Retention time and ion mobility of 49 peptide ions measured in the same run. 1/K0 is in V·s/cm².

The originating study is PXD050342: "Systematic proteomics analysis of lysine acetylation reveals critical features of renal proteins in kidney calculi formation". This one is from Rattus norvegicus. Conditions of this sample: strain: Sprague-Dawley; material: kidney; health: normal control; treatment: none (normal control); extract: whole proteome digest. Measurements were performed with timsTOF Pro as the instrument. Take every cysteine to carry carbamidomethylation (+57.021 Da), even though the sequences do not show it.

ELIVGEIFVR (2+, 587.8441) RT 75.1 min; 1/K0 = 0.934
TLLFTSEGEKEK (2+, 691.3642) RT 27.7 min; 1/K0 = 1.051
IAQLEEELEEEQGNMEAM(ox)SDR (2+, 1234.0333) RT 56.9 min; 1/K0 = 1.275
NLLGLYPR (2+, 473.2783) RT 53.3 min; 1/K0 = 0.835
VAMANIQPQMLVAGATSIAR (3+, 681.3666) RT 78.2 min; 1/K0 = 1.014
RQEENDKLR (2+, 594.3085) RT 6.3 min; 1/K0 = 0.925
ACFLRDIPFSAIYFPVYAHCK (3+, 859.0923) RT 78.9 min; 1/K0 = 1.114
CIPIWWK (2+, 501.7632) RT 66.5 min; 1/K0 = 0.856
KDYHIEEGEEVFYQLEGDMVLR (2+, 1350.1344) RT 78.3 min; 1/K0 = 1.357
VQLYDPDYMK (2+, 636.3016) RT 41.7 min; 1/K0 = 0.961
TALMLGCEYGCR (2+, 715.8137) RT 42.4 min; 1/K0 = 1.012
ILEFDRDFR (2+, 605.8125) RT 44.4 min; 1/K0 = 0.956
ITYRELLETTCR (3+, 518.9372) RT 46.2 min; 1/K0 = 0.818
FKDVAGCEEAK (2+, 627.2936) RT 9.1 min; 1/K0 = 0.984
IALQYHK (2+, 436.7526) RT 14.5 min; 1/K0 = 0.833
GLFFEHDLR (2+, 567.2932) RT 47.4 min; 1/K0 = 0.939
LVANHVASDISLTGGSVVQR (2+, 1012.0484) RT 44.4 min; 1/K0 = 1.236
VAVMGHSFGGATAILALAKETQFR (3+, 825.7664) RT 79.2 min; 1/K0 = 1.157
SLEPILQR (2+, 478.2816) RT 45.4 min; 1/K0 = 0.817
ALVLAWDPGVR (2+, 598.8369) RT 68.5 min; 1/K0 = 0.909
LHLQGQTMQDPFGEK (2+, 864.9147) RT 41.3 min; 1/K0 = 1.089
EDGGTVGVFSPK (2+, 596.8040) RT 31.7 min; 1/K0 = 0.922
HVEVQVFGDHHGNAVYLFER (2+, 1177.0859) RT 51.6 min; 1/K0 = 1.350
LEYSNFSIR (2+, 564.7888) RT 45.0 min; 1/K0 = 0.905
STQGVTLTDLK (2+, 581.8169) RT 35.0 min; 1/K0 = 0.958
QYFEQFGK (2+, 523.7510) RT 34.1 min; 1/K0 = 0.896
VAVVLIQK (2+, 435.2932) RT 36.7 min; 1/K0 = 0.801
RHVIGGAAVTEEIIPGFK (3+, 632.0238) RT 51.7 min; 1/K0 = 0.854
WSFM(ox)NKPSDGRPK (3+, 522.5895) RT 15.8 min; 1/K0 = 0.829
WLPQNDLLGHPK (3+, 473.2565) RT 44.9 min; 1/K0 = 0.783
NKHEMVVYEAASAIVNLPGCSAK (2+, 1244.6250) RT 63.1 min; 1/K0 = 1.345
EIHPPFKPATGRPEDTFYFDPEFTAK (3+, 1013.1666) RT 62.2 min; 1/K0 = 1.095
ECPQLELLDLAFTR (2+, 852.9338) RT 81.3 min; 1/K0 = 1.107
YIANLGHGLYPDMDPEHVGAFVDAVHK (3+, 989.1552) RT 69.7 min; 1/K0 = 1.130
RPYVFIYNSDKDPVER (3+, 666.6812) RT 37.5 min; 1/K0 = 0.951
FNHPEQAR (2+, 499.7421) RT 6.6 min; 1/K0 = 0.845
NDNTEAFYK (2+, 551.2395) RT 18.1 min; 1/K0 = 0.884
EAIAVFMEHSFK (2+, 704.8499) RT 58.2 min; 1/K0 = 1.069
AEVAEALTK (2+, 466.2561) RT 18.5 min; 1/K0 = 0.806
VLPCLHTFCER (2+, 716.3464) RT 40.8 min; 1/K0 = 1.048
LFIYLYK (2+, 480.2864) RT 64.8 min; 1/K0 = 0.828
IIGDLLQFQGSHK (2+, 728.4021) RT 54.0 min; 1/K0 = 1.056
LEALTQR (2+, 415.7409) RT 15.2 min; 1/K0 = 0.798
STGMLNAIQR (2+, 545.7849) RT 31.8 min; 1/K0 = 0.885
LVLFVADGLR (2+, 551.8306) RT 72.2 min; 1/K0 = 0.913
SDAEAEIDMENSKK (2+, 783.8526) RT 14.5 min; 1/K0 = 1.092
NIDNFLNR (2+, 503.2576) RT 40.4 min; 1/K0 = 0.865
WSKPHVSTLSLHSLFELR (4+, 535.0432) RT 62.8 min; 1/K0 = 0.902
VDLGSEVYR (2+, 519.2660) RT 31.1 min; 1/K0 = 0.889